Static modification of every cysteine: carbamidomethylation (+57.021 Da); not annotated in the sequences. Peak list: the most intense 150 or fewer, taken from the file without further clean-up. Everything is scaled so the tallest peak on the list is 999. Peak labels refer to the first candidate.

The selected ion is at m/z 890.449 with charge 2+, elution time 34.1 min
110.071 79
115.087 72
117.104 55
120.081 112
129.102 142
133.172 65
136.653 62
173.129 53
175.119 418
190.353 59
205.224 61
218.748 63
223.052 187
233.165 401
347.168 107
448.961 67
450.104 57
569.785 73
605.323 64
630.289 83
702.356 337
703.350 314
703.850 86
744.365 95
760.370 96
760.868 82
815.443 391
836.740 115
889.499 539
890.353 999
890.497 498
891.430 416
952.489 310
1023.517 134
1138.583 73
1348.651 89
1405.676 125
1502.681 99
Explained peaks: 175.12 -> y1; 233.17 -> a2; 815.44 -> y7; 702.36 -> y6; 703.35 -> y13++; 952.49 -> y8; 1023.52 -> y9; 1405.68 -> y13; 120.08 -> F immonium; 347.17 -> y3; 1502.68 -> y14-NH3; 760.37 -> y14++; 1348.65 -> y12; 703.85 -> y13++ isotope; 760.87 -> y14++ isotope; 110.07 -> H immonium
Candidates:
#1 FINGPNNAHIQQVGDR: 99%
Modifications: none
Theoretical neutral mass: 1778.8812 Da
Measured neutral mass: 1778.883 Da
Residues the ladder does not order: F1-I2, P5-N7, Q11-V13, G14-D15

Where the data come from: The biological material was derived from Homo sapiens. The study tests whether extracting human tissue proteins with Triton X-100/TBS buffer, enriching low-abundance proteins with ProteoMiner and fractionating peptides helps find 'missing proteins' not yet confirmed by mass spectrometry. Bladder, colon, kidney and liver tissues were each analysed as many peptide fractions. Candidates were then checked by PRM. Sample details: material: liver tissue; method: LC-MS/MS, Q Exactive HF. The fragmentation method was HCD.